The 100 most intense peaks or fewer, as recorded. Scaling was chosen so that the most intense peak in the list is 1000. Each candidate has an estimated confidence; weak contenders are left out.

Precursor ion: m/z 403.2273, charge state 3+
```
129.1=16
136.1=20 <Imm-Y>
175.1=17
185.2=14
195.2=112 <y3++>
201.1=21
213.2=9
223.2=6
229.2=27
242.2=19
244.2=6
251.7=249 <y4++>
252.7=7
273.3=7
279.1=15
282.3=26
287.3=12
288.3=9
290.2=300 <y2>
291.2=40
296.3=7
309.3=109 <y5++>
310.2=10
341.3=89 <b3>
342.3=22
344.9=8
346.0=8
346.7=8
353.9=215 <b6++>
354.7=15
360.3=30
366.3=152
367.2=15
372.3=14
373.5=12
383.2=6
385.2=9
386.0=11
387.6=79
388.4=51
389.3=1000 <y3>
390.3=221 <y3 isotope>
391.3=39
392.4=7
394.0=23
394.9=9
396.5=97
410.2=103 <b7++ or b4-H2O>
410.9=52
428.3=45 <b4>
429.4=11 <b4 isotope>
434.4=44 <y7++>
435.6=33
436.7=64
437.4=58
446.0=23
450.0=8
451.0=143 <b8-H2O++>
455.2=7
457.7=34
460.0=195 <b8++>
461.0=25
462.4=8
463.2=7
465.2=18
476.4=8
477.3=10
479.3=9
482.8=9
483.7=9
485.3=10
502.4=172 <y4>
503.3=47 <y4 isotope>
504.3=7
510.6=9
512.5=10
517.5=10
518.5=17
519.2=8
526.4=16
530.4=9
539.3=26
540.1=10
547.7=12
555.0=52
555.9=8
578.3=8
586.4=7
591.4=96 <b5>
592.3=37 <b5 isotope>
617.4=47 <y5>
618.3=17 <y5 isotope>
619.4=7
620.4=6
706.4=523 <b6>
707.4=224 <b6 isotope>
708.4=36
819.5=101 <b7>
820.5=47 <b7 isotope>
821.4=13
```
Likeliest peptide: KLVSYDIVDR (confident, 99%)
Monoisotopic mass: 1206.6608 Da; Mass error: -0.6 ppm; Backbone bonds with an ion: 6 of 9; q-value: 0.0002; Observed mass: 1206.660 Da; Residues whose order the peaks leave open: K1-V3, D9-R10

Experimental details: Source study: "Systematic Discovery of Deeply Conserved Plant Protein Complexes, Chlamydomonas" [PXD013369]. This sample is of Chlamydomonas reinhardtii origin. Sample conditions: run type: fraction series; strain: UTEX 2337 (cell wall-less); material: whole cells; extract: nuclear extract (CelLytic PN kit); method: size exclusion fractionation (BioSep-SEC-s4000), Orbitrap Fusion; fraction: 27. Digestion: trypsin. MS2 resolution: low (0.5 m/z tolerance).